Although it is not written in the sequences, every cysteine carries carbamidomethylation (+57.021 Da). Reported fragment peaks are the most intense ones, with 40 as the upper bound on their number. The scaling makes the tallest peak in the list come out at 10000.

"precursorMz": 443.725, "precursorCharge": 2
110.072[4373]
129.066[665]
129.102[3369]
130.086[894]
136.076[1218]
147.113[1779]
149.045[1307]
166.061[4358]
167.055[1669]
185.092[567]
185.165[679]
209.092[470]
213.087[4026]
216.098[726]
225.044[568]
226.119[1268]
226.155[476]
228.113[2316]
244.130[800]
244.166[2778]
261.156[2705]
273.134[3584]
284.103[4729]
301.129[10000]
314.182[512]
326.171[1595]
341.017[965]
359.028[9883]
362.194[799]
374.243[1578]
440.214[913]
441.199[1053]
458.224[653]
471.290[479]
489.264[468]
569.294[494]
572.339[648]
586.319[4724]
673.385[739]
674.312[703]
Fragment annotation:
110.072 → imm. H
129.102 → y1-H2O
130.086 → y1-NH3
136.076 → imm. Y
147.113 → y1
185.092 → internal PD-CO
213.087 → internal PD
244.130 → y2-NH3
261.156 → y2
273.134 → a2
301.129 → b2
326.171 → internal PDI
362.194 → y6++
374.243 → y3
440.214 → internal PDIN
489.264 → y4
569.294 → y5-NH3
586.319 → y5
Proposed peptide: YHPDINK
Reliability: high
Formula: C40H59N11O12 | Calculated monoisotopic mass: 885.4345 Da | Bond coverage: 6 of 6 | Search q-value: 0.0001 | Measured neutral mass: 885.435 Da | Order taken from the database: none

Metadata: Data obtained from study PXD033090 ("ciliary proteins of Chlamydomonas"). The sample comes from Chlamydomonas reinhardtii. Sample conditions: strain: 21gr (CC-1690, mt+); genotype: wild type; material: cilia. The digestion used trypsin. Fragmentation by HCD; spectra measured on Q Exactive HF.